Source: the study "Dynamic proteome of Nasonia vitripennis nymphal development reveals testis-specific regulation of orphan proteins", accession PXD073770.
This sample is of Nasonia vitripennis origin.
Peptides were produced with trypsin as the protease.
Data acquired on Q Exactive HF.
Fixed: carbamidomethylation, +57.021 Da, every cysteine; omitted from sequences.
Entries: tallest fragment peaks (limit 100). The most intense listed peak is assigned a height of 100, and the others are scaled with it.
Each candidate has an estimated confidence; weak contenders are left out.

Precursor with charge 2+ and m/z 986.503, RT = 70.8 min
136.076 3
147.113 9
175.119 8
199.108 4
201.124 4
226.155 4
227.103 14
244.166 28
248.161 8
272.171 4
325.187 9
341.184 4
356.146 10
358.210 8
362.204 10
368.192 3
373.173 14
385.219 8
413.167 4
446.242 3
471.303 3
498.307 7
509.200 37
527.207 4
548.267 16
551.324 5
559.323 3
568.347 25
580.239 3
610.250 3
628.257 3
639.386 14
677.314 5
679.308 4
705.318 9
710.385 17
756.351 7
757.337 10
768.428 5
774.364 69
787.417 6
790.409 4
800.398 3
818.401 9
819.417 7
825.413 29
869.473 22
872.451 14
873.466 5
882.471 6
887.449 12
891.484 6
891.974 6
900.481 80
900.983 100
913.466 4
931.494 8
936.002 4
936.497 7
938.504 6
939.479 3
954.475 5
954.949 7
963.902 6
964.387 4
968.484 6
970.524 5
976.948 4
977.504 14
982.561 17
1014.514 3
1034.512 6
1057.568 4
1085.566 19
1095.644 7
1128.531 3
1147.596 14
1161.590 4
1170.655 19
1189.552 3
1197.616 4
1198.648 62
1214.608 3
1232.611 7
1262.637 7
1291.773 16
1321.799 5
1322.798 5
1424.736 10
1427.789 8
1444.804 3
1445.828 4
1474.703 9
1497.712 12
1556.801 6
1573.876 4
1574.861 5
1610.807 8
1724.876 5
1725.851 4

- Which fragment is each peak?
  y(1) +K 147.113, y(2) +T 248.161, y(3) +N 362.204, y(5) +GE 548.267, y(6) +E 677.314, y(7) +P 774.364, y(8) +L 887.449, y(9) +F 1034.512, y(10) +L 1147.596, y(11) +D 1262.637, y(13) +PD 1474.703, y(15) 2+ +RI 872.451, b(3) +IDR 385.219, b(4) +I 498.307, b(6) +PD 710.385, b(7) +D 825.413, b(8) +L 938.504, b(9) +F 1085.566, b(10) +L 1198.648, b(12) +PE 1424.736, b(14) +GE 1610.807, b(15) +N 1724.876, b(16) 2+ +T 913.466, y(7)-H2O 756.351, y(7)-NH3 757.337, b(3)-NH3 368.192, a(2) 201.124, a(9) 1057.568, a(10) 1170.655, p-H2O 2+ 977.504, PEGE internal 413.167, PEGEN internal 527.207, PEGENT internal 628.257

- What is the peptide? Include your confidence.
  IDRIPDDLFLPEGENTK
How sure: 0.99

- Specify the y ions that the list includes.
  y1, y2, y3, y5, y6, y7, y8, y9, y10, y11, y13 and y15.

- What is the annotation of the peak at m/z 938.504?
  m/z 938.504: b(8), the first 8 residues (IDRIPDDL), charge 1+.